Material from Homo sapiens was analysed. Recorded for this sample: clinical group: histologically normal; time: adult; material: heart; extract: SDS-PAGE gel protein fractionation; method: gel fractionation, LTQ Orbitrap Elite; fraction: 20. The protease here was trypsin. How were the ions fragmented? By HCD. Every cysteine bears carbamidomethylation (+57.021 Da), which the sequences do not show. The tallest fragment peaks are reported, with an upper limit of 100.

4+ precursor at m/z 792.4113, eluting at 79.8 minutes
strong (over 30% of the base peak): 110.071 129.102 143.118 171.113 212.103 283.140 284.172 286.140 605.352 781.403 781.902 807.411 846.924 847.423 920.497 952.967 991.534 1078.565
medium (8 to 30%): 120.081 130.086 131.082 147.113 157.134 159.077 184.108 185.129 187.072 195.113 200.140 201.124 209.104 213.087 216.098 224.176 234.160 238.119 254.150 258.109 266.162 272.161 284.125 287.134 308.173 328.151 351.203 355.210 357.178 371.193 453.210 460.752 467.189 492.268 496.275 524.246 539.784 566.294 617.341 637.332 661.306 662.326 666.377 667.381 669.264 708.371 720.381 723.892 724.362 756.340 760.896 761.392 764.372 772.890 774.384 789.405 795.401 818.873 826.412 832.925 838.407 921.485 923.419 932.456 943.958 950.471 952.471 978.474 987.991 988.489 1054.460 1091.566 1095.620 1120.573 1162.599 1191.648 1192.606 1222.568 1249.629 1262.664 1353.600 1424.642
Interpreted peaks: 147.113 [y1] | 284.172 [y2] | 355.210 [y3] | 492.268 [y4] | 605.352 [y5] | 720.381 [y6] | 807.411 [y7] | 920.497 [y8] | 460.752 [y8 2+] | 991.534 [y9] | 496.275 [y9 2+] | 1078.565 [y10] | 539.784 [y10 2+] | 1191.648 [y11] | 171.113 [b1] | 617.341 [b12 2+] | 781.902 [b15 2+] | 847.423 [b16 2+] | 952.967 [b18 2+] | 988.489 [b19 2+] | 129.102 [y1-H2O] | 130.086 [y1-NH3] | 266.162 [y2-H2O] | 789.405 [y7-H2O] | 772.890 [b15-H2O 2+] | 838.407 [b16-H2O 2+] | 943.958 [b18-H2O 2+] | 143.118 [a1] | 131.082 [SA-CO internal] | 157.134 [AL-CO internal] | 159.077 [SA internal] | 184.108 [PN-CO internal] | 185.129 [AL internal] | 187.072 [AD internal] | 201.124 [LS internal] | 209.104 [AH internal] | 212.103 [PN internal] | 216.098 [TN internal] | 254.150 [ALS-H2O internal] | 258.109 [ADA internal] | 272.161 [ALS internal] | 283.140 [PNA internal] | 286.140 [VAD internal] | 287.134 [TNA internal] | 308.173 [VAH internal] | 357.178 [VADA internal] | 371.193 [ADAL internal] | 453.210 [SDLH internal] | 467.189 [HVDD internal] | 110.071 [imm. H]
Match: [Acetyl]-KVADALTNAVAHVDDMPNALSALSDLHAHK
Confidence: near certain
Also possible: none found
Theoretical neutral mass: 3165.5877 Da
Mass error: +9.0 ppm
Precursor neutral mass: 3165.616 Da
Order taken from the database: V2-H12, V13-D15, P17-N18